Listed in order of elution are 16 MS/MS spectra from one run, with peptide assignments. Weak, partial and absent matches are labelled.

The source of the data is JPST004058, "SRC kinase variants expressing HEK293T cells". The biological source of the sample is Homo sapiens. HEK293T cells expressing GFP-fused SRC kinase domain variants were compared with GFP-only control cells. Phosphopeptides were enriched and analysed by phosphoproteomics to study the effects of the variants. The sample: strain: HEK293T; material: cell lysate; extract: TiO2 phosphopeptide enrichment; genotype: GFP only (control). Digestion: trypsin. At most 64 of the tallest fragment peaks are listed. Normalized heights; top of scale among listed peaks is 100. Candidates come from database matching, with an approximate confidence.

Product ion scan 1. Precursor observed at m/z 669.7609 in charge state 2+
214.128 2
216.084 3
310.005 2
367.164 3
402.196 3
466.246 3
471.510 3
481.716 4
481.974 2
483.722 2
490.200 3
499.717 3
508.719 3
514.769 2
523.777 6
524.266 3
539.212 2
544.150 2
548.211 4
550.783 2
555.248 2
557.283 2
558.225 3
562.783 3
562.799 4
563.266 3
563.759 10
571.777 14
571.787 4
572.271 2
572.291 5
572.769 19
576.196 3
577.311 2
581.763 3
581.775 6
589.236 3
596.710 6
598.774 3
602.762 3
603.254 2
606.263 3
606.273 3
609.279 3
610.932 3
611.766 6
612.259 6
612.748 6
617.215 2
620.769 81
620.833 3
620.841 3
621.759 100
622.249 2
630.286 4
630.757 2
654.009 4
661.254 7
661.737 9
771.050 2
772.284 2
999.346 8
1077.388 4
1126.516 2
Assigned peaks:
m/z 772.284: y6
m/z 1077.388: b8
m/z 596.710: b9 2+ +D
m/z 490.200: b8-H3PO4 2+
m/z 620.769: precursor-H3PO4 2+
m/z 661.254: precursor-NH3 2+
Sequences that fit: {"RS[Phospho]SRS[Phospho]VEDDK": "40%", "RSS[Phospho]RS[Phospho]VEDDK": "35%", "RS[Phospho]S[Phospho]RSVEDDK": "10%"}
Too few site-determining ions to place the modification firmly.
From protein: Dual specificity protein kinase CLK3 (CLK3, P49761) | Taxon: Homo sapiens | Precursor neutral mass: 1337.507 Da

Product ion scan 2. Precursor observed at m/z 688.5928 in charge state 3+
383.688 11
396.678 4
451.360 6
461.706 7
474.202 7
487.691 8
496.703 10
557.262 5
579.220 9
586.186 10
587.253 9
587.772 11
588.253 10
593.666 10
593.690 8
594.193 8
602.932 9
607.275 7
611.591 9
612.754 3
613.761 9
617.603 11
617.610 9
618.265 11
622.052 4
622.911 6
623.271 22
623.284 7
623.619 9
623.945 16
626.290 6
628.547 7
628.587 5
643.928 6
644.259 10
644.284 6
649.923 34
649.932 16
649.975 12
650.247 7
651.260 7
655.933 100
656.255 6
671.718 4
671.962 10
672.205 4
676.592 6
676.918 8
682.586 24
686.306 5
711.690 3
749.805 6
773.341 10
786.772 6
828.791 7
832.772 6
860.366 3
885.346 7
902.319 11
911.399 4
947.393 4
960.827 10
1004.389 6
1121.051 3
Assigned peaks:
m/z 686.306: y6
m/z 773.341: y7 +S
m/z 860.366: y8 +S
m/z 947.393: y9 +S
m/z 474.202: y9 2+
m/z 587.253: y11 2+ +PE
m/z 557.262: b5
m/z 786.772: b14 2+
m/z 832.772: y15-NH3 2+
m/z 626.290: b6-H3PO4
m/z 593.690: b10-H2O 2+
m/z 594.193: b10-NH3 2+
m/z 828.791: b15-NH3 2+
m/z 655.933: precursor-H3PO4 3+
m/z 682.586: precursor-H2O 3+
Sequences that fit: {"RPESSS[Phospho]S[Phospho]PESSSGHTEDK": "80%", "RPES[Phospho]SSS[Phospho]PESSSGHTEDK": "5%", "RPESS[Phospho]SS[Phospho]PESSSGHTEDK": "5%"}
Too few site-determining ions to place the modification firmly.
From protein: Homeobox protein Hox-A11 (HOXA11, P31270) | Taxon: Homo sapiens | Precursor neutral mass: 2062.757 Da

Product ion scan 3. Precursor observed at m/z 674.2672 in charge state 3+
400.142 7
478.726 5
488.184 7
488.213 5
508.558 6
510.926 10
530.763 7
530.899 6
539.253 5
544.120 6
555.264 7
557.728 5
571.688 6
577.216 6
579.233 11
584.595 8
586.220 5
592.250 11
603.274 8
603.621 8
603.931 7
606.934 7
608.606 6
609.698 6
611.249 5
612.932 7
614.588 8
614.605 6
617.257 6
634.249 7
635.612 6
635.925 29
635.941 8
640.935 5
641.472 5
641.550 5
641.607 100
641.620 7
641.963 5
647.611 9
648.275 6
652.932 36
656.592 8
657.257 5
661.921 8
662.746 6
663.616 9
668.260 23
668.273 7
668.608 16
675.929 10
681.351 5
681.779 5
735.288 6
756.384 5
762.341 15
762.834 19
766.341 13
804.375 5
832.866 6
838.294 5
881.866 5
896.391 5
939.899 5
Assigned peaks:
m/z 766.341: y8
m/z 592.250: y11 2+ +HS[Phospho]L
m/z 762.341: y14 2+ +PSR
m/z 635.925: y18 3+
m/z 838.294: b8
m/z 488.184: b9 2+ +H
m/z 571.688: b10 2+ +S[Phospho]
m/z 400.142: b5-H3PO4
m/z 579.233: b11-H3PO4 2+
m/z 662.746: b12-H2O 2+
m/z 641.607: precursor-H3PO4 3+
m/z 652.932: precursor-CH4SO 3+
m/z 668.260: precursor-H2O 3+
Sequences that fit: {"DGSGT[Phospho]PSRHS[Phospho]LSGSSPGM[Oxidation]K": "40%", "DGSGT[Phospho]PS[Phospho]RHSLSGSSPGM[Oxidation]K": "20%", "DGS[Phospho]GTPSRHS[Phospho]LSGSSPGM[Oxidation]K": "20%", "DGS[Phospho]GTPS[Phospho]RHSLSGSSPGM[Oxidation]K": "10%", "another sequence or form": "10%"}
Too few site-determining ions to place the modification firmly.
From protein: Serine/arginine repetitive matrix protein 2 (SRRM2, Q9UQ35) | Taxon: Homo sapiens | Precursor neutral mass: 2019.780 Da

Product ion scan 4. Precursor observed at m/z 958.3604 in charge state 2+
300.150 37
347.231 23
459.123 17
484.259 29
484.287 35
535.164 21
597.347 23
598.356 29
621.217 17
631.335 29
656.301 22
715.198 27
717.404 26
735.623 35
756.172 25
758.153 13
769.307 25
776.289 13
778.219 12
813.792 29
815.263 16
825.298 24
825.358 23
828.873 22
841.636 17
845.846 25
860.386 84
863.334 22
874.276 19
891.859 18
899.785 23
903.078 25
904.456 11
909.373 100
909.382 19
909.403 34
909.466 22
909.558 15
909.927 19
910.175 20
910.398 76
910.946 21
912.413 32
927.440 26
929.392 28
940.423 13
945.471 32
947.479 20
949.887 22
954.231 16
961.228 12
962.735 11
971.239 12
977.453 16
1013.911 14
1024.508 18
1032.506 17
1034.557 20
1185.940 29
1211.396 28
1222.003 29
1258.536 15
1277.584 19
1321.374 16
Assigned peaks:
m/z 484.259: y4
m/z 597.347: y5 +L
m/z 945.471: y9
m/z 1032.506: y10 +S
m/z 459.123: b4
m/z 971.239: b8
m/z 909.373: precursor-H3PO4 2+
Sequences that fit: {"AGYS[Phospho]T[Phospho]DESSSSSLHATR": "45%", "AGY[Phospho]ST[Phospho]DESSSSSLHATR": "25%", "AGY[Phospho]S[Phospho]TDESSSSSLHATR": "10%", "another sequence or form": "20%"}
Too few site-determining ions to place the modification firmly.
Precursor neutral mass: 1914.706 Da

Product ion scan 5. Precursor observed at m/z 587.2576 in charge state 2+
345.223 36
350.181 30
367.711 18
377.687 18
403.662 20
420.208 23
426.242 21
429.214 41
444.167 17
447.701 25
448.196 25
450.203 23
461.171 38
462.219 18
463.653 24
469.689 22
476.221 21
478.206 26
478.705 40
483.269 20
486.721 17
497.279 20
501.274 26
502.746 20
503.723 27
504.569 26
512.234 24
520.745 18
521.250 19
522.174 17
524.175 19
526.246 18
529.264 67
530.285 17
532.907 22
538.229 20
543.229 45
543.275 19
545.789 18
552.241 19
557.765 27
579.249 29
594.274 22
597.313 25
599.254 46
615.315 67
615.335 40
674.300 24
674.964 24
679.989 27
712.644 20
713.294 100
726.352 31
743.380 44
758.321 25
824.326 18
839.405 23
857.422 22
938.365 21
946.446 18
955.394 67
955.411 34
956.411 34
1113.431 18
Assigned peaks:
m/z 345.223: y3 +LGR
m/z 599.254: y5 +SS[Phospho]
m/z 713.294: y6 +N
m/z 955.394: y8 +NQ
m/z 478.206: y8 2+
m/z 501.274: y5-H3PO4
m/z 615.315: y6-H3PO4
m/z 743.380: y7-H3PO4
m/z 824.326: y7-NH3
m/z 857.422: y8-H3PO4
m/z 938.365: y8-NH3
m/z 429.214: y8-H3PO4 2+
m/z 469.689: y8-NH3 2+
m/z 502.746: y9-H3PO4 2+
m/z 543.229: y9-NH3 2+
Sequences that fit: {"AFNQNSS[Phospho]LGR": "70%", "AFNQNS[Phospho]SLGR": "30%"}
Too few site-determining ions to place the modification firmly.
From protein: Zinc finger protein 8 (ZNF8, P17098) | Taxon: Homo sapiens | Precursor neutral mass: 1172.501 Da

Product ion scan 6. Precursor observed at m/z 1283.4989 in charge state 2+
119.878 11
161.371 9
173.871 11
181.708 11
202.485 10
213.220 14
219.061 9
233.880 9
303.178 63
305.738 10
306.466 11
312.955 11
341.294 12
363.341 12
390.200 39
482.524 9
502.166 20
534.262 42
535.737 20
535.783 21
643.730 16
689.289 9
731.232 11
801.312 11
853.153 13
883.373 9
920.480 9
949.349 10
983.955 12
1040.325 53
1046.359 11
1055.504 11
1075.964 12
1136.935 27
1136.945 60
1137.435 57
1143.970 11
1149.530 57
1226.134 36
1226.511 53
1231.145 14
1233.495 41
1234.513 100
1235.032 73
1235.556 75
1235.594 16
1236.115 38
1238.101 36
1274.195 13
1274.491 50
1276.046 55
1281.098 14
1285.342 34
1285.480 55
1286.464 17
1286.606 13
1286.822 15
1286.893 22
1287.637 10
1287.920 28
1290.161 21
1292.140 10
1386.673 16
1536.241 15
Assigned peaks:
m/z 303.178: y2 +QR
m/z 534.262: y5 +SGS
m/z 502.166: b5-H2O
m/z 1234.513: precursor-H3PO4 2+
m/z 1274.491: precursor-H2O 2+
Sequences that fit: {"GTMDDISQEEGSSQGEDS[Phospho]VSGSQR": "25%", "GTMDDISQEEGSS[Phospho]QGEDSVSGSQR": "10%", "GTMDDIS[Phospho]QEEGSSQGEDSVSGSQR": "5%", "GT[Phospho]MDDISQEEGSSQGEDSVSGSQR": "5%", "another sequence or form": "55%"}
Too few site-determining ions to place the modification firmly.
Precursor neutral mass: 2564.983 Da

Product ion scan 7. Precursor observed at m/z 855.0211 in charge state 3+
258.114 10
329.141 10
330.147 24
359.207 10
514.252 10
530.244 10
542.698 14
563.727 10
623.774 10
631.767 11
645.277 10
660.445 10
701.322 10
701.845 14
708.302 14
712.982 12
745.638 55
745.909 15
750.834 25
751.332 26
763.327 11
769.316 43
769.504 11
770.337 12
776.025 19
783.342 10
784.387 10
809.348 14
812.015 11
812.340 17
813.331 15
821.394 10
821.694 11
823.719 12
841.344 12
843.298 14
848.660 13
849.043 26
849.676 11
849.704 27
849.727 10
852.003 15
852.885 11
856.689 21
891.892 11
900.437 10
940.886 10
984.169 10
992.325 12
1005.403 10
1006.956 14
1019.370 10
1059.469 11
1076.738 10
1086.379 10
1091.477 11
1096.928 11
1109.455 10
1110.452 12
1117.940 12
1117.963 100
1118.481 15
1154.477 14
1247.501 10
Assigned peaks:
m/z 359.207: y3 +PSR
m/z 542.698: y9 2+
m/z 940.886: y17 2+
m/z 1117.963: y20 2+ +PEQ
m/z 769.316: y21 3+ +A
m/z 329.141: b4
m/z 812.340: b8
m/z 1109.455: b11 +APE
m/z 891.892: y17-H3PO4 2+
m/z 1091.477: b11-H2O
m/z 1110.452: b11 isotope
Sequences that fit: {"GAEAPEQEAPEEALGHSSC[Carbamidomethyl]SS[Phospho]PSR": "45%", "GAEAPEQEAPEEALGHSS[Phospho]C[Carbamidomethyl]SSPSR": "15%", "GAEAPEQEAPEEALGHSSC[Carbamidomethyl]S[Phospho]SPSR": "15%", "GAEAPEQEAPEEALGHS[Phospho]SC[Carbamidomethyl]SSPSR": "10%"}
Too few site-determining ions to place the modification firmly.
From protein: Structure-specific endonuclease subunit SLX4 (SLX4, Q8IY92) | Taxon: Homo sapiens | Precursor neutral mass: 2562.041 Da

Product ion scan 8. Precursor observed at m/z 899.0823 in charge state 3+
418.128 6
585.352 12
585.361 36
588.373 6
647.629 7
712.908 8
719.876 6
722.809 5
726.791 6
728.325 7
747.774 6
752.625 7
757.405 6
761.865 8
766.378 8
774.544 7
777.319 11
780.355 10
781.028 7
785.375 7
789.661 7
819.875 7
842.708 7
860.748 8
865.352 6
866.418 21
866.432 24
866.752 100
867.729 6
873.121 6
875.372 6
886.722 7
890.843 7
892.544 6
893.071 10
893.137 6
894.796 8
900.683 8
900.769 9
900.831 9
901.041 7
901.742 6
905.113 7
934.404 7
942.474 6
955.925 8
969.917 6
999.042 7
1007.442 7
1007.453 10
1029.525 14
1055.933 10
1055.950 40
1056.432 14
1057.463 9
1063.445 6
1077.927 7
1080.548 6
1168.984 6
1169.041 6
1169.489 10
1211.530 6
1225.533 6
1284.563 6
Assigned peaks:
m/z 585.361: y5
m/z 757.405: y7 +GD
m/z 942.474: y9 +NA
m/z 1029.525: y10 +S
m/z 777.319: b14 2+
m/z 934.404: b17 2+ +LSN
m/z 969.917: b18 2+ +A
m/z 1055.933: b20 2+ +GD
m/z 1168.984: b22 2+ +PE
m/z 1225.533: b23 2+ +I
m/z 728.325: b14-H3PO4 2+
m/z 866.418: precursor-H3PO4 3+
m/z 893.071: precursor-H2O 3+
m/z 1056.432: b20 2+ isotope
m/z 1169.489: b22 2+ isotope
Sequences that fit: {"LGADES[Phospho]EEEGRRGSLSNAGDPEIVK": "45%", "LGADESEEEGRRGS[Phospho]LSNAGDPEIVK": "40%"}
Too few site-determining ions to place the modification firmly.
From protein: Nardilysin (NRDC, O43847) | Taxon: Homo sapiens | Precursor neutral mass: 2694.225 Da

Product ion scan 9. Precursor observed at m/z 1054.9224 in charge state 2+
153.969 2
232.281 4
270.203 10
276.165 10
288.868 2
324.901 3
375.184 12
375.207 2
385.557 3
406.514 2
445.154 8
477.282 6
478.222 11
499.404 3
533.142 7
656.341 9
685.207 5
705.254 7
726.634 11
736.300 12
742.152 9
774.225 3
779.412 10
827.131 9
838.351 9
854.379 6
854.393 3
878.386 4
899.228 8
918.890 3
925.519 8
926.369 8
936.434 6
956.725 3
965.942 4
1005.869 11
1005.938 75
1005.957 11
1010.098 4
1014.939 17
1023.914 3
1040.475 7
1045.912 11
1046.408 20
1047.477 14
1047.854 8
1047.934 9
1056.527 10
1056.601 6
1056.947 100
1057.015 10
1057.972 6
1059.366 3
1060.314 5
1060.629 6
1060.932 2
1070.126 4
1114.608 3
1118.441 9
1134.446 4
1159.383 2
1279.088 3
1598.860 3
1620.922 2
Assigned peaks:
m/z 276.165: y2 +TR
m/z 478.222: y4 +SD
m/z 736.300: y6 +EE
m/z 936.434: y8 +SI
m/z 1047.477: y9-H2O
m/z 779.412: b7-H3PO4
m/z 918.890: b16-H3PO4 2+
m/z 1005.938: precursor-H3PO4 2+
m/z 1045.912: precursor-H2O 2+
m/z 1046.408: precursor-NH3 2+
Sequences that fit: {"LRPIS[Phospho]DDS[Phospho]ESIEESDTR": "80%", "LRPIS[Phospho]DDSES[Phospho]IEESDTR": "5%"}
Too few site-determining ions to place the modification firmly.
From protein: Centromere protein U (CENPU, Q71F23) | Taxon: Homo sapiens | Precursor neutral mass: 2107.830 Da

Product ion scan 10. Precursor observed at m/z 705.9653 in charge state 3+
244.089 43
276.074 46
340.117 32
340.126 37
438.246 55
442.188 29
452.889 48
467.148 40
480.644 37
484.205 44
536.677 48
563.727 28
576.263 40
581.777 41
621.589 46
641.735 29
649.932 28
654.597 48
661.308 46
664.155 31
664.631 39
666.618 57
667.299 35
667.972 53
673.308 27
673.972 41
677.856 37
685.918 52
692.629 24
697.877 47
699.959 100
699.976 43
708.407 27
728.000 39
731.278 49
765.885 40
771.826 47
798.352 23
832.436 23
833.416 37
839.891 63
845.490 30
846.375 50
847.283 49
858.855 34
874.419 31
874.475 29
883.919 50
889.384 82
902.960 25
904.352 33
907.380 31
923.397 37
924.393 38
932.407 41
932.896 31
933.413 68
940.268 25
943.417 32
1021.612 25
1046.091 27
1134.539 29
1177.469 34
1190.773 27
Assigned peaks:
m/z 932.407: y15 2+
m/z 340.126: b3 +DHS
m/z 839.891: y14-H3PO4 2+
m/z 923.397: y15-H2O 2+
m/z 576.263: b11-H3PO4 2+
m/z 673.308: precursor-H3PO4 3+
m/z 699.959: precursor-H2O 3+
Sequences that fit: {"DHSPT[Phospho]PSVFNSDEERYR": "30%", "DHSPTPSVFNS[Phospho]DEERYR": "15%", "DHSPTPS[Phospho]VFNSDEERYR": "10%", "another sequence or form": "45%"}
Too few site-determining ions to place the modification firmly.
Precursor neutral mass: 2114.874 Da

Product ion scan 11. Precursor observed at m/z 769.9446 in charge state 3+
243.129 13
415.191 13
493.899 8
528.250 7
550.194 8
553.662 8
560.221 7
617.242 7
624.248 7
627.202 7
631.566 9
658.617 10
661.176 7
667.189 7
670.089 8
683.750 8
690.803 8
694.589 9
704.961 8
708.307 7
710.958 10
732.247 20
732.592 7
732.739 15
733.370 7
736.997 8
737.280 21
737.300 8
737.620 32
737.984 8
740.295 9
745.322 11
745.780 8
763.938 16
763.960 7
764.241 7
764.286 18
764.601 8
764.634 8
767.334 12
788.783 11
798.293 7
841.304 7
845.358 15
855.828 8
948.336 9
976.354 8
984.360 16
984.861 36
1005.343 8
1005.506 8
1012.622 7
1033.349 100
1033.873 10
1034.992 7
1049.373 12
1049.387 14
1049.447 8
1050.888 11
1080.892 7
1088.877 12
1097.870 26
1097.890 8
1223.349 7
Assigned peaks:
m/z 528.250: y4
m/z 553.662: y8 2+
m/z 732.247: y11 2+ +LED
m/z 788.783: y12 2+ +L
m/z 1033.349: y17 2+
m/z 1097.870: y18 2+ +E
m/z 617.242: b6
m/z 845.358: b8 +DL
m/z 667.189: y10-NH3 2+
m/z 984.360: y17-H3PO4 2+
m/z 1088.877: y18-H2O 2+
m/z 737.280: precursor-H3PO4 3+
m/z 763.938: precursor-H2O 3+
m/z 737.620: precursor-H3PO4 3+ isotope
m/z 984.861: y17-H3PO4 2+ isotope
Sequences that fit: {"LEGDSDDLLEDS[Phospho]DS[Phospho]EEHSR": "70%", "LEGDSDDLLEDS[Phospho]DSEEHS[Phospho]R": "10%", "LEGDSDDLLEDSDS[Phospho]EEHS[Phospho]R": "10%"}
Too few site-determining ions to place the modification firmly.
From protein: Dual E2 ubiquitin-conjugating enzyme/E3 ubiquitin-protein ligase BIRC6 (BIRC6, Q9NR09) | Taxon: Homo sapiens | Precursor neutral mass: 2306.812 Da

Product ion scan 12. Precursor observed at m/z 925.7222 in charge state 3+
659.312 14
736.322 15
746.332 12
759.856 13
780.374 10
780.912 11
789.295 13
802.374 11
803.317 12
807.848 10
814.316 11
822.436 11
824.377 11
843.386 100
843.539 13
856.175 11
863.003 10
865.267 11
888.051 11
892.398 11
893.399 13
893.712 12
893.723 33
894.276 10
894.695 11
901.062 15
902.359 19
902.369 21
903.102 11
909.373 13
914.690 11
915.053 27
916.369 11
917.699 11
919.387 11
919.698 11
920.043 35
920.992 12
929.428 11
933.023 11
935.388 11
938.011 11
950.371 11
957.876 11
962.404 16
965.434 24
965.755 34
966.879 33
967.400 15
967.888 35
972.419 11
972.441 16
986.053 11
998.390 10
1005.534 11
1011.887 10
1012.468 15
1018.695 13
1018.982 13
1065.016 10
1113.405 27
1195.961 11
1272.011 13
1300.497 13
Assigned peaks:
m/z 746.332: y7
m/z 843.386: y8 +P
m/z 972.419: y9 +E
m/z 902.359: b15 2+
m/z 966.879: b16 2+ +E
m/z 957.876: b16-H2O 2+
m/z 920.043: precursor-NH3 3+
Sequences that fit: {"RYGLLQSSDNS[Phospho]EDEEEPPDNADSK": "20%", "RYGLLQSS[Phospho]DNSEDEEEPPDNADSK": "15%", "RY[Phospho]GLLQSSDNSEDEEEPPDNADSK": "15%", "RYGLLQS[Phospho]SDNSEDEEEPPDNADSK": "10%", "another sequence or form": "40%"}
Too few site-determining ions to place the modification firmly.
Precursor neutral mass: 2774.145 Da

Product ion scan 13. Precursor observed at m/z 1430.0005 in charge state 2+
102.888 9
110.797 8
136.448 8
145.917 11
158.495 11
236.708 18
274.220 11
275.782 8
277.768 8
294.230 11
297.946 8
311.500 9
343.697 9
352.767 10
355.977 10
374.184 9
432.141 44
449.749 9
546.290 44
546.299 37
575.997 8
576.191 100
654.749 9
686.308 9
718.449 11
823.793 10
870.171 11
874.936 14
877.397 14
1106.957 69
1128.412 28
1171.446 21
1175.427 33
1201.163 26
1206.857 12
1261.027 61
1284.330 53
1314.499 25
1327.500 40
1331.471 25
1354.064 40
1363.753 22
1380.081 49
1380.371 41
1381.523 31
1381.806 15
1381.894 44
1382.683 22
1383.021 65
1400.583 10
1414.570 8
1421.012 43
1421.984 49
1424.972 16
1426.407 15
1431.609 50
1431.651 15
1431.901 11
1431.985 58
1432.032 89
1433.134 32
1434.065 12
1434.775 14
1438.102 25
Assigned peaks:
m/z 546.290: y4
m/z 877.397: y7 +DSE
m/z 1421.012: precursor-H2O 2+
Sequences that fit: {"S[Phospho]GSNDDSDIDIQEDDES[Phospho]DSELEER": "25%", "SGSNDDS[Phospho]DIDIQEDDES[Phospho]DSELEER": "15%", "SGSNDDSDIDIQEDDES[Phospho]DS[Phospho]ELEER": "10%", "another sequence or form": "50%"}
Too few site-determining ions to place the modification firmly.
Precursor neutral mass: 2857.986 Da

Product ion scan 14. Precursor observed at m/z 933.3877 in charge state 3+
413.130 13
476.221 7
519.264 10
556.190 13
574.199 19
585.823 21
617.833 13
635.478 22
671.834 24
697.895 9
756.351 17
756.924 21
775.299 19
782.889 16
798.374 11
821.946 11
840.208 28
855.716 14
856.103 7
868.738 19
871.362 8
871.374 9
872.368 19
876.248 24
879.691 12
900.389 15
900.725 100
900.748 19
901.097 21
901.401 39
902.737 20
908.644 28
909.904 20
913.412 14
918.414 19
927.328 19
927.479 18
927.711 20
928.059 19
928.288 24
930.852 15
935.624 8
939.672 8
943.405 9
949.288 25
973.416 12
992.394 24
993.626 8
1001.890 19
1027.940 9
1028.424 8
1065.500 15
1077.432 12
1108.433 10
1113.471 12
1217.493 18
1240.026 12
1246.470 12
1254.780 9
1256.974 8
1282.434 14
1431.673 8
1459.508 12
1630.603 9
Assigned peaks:
m/z 798.374: y6
m/z 913.412: y7 +D
m/z 574.199: b4
m/z 871.374: b7 +PTV
m/z 476.221: b4-H3PO4
m/z 556.190: b4-H2O
m/z 1217.493: b10-H3PO4
m/z 992.394: b16-NH3 2+
m/z 900.725: precursor-H3PO4 3+
m/z 927.711: precursor-NH3 3+
Sequences that fit: {"YRSS[Phospho]PTVYNS[Phospho]PTDKEDYMTDLR": "40%", "YRS[Phospho]SPTVYNS[Phospho]PTDKEDYMTDLR": "5%", "YRSS[Phospho]PTVY[Phospho]NSPTDKEDYMTDLR": "5%", "another sequence or form": "50%"}
Too few site-determining ions to place the modification firmly.
Precursor neutral mass: 2797.141 Da

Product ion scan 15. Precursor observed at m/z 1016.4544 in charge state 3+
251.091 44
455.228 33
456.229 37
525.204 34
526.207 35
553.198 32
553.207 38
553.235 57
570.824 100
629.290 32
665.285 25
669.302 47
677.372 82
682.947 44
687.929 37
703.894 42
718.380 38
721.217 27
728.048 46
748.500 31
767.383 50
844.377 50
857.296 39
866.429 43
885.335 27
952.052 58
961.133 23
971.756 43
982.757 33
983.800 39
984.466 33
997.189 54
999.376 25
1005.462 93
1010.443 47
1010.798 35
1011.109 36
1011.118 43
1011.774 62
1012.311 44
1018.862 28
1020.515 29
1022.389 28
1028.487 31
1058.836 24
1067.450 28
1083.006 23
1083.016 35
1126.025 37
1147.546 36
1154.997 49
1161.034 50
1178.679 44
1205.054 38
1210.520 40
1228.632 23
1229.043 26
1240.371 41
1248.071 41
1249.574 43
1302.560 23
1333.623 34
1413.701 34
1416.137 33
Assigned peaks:
m/z 570.824: y10 2+
m/z 767.383: y13 2+ +T[Phospho]PD
m/z 866.429: y15 2+ +PT
m/z 1161.034: y22 2+
m/z 1248.071: y24 2+ +SS
m/z 553.198: b5
m/z 885.335: b9
m/z 999.376: b11 +GG
m/z 718.380: y13-H3PO4 2+
m/z 455.228: b5-H3PO4
m/z 629.290: b7-H3PO4
m/z 844.377: b10-H3PO4
m/z 525.204: a5
m/z 983.800: precursor-H3PO4 3+
m/z 1010.443: precursor-H2O 3+
Sequences that fit: {"T[Phospho]NSGISSASGGSTEPTT[Phospho]PDSERPAQALLR": "70%", "TNS[Phospho]GISSASGGSTEPTT[Phospho]PDSERPAQALLR": "10%", "another sequence or form": "20%"}
Too few site-determining ions to place the modification firmly.
Precursor neutral mass: 3046.341 Da

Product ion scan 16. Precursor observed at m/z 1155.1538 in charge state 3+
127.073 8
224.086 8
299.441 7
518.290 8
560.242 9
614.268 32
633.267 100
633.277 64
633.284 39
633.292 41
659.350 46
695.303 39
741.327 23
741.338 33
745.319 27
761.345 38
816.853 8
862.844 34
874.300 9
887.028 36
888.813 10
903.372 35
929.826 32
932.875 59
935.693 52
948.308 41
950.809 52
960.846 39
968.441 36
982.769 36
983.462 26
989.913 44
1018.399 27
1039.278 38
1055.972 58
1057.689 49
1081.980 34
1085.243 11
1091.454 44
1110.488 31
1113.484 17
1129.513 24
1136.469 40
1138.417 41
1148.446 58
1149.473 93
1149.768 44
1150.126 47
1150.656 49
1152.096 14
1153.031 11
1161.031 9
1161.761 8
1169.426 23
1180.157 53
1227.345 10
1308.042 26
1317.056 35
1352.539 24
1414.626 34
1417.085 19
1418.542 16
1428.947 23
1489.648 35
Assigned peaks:
m/z 633.277: y5
m/z 761.345: y6 +Q
m/z 1129.513: y10
m/z 560.242: b5
m/z 903.372: b8 +VDE
m/z 1018.399: b9 +D
m/z 1418.542: b13
m/z 1149.473: precursor-NH3 3+
Sequences that fit: {"TNSEQVDEDADVDTAMAALDDQPAEAQPPS[Phospho]PR": "60%", "another sequence or form": "40%"}
Precursor neutral mass: 3462.440 Da